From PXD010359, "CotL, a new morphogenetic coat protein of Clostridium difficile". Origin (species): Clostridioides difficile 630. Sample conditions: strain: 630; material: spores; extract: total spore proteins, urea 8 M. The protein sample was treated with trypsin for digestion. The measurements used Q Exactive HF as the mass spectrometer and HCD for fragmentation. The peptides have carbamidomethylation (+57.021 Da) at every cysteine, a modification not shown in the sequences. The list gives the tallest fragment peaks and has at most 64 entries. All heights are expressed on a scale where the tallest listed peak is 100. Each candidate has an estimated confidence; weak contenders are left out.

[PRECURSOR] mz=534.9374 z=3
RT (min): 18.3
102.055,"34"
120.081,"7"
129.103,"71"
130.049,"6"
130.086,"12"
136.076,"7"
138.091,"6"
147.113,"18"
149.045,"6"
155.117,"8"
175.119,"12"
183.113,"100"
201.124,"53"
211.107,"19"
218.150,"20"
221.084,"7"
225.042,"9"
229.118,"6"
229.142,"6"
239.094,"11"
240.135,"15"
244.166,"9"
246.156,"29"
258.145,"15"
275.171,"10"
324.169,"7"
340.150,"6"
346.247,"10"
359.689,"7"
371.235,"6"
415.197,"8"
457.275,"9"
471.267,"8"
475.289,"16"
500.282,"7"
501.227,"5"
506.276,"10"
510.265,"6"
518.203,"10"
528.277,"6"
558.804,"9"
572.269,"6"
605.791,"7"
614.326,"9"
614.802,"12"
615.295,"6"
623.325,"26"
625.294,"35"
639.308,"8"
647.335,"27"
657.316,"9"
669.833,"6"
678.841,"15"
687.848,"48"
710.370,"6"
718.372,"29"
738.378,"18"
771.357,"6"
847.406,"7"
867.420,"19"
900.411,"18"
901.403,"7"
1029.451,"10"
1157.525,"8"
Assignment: EVEERIEAGDEKAK
Chance of being right: 0.99
Calculated monoisotopic mass: 1601.7897 Da
Precursor mass error: +0.4 ppm
Matched intensity: 58%
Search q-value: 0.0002
Measured neutral mass: 1601.790 Da
Peak assignments:
102.055,"34" a(1)
120.081,"7" none
129.103,"71" y(1)-H2O
130.049,"6" none
130.086,"12" y(1)-NH3
136.076,"7" none
138.091,"6" none
147.113,"18" y(1)
149.045,"6" none
155.117,"8" none
175.119,"12" none
183.113,"100" none
201.124,"53" a(2)
211.107,"19" b(2)-H2O
218.150,"20" y(2)
221.084,"7" none
225.042,"9" none
229.118,"6" b(2)
229.142,"6" y(4)-H2O²⁺
239.094,"11" none
240.135,"15" internal-EK-H2O
244.166,"9" none
246.156,"29" none
258.145,"15" internal-EK
275.171,"10" none
324.169,"7" y(6)²⁺
340.150,"6" b(3)-H2O
346.247,"10" y(3)
359.689,"7" y(7)²⁺
371.235,"6" none
415.197,"8" none
457.275,"9" y(4)-H2O
471.267,"8" none
475.289,"16" y(4)
500.282,"7" none
501.227,"5" none
506.276,"10" none
510.265,"6" none
518.203,"10" none
528.277,"6" internal-EERI
558.804,"9" y(10)²⁺
572.269,"6" none
605.791,"7" none
614.326,"9" y(11)-H2O²⁺
614.802,"12" none
615.295,"6" none
623.325,"26" y(11)²⁺
625.294,"35" b(5)-H2O
639.308,"8" none
647.335,"27" y(6)
657.316,"9" none
669.833,"6" none
678.841,"15" y(12)-H2O²⁺
687.848,"48" y(12)²⁺
710.370,"6" none
718.372,"29" y(7)
738.378,"18" b(6)-H2O
771.357,"6" none
847.406,"7" none
867.420,"19" b(7)-H2O
900.411,"18" none
901.403,"7" none
1029.451,"10" none
1157.525,"8" none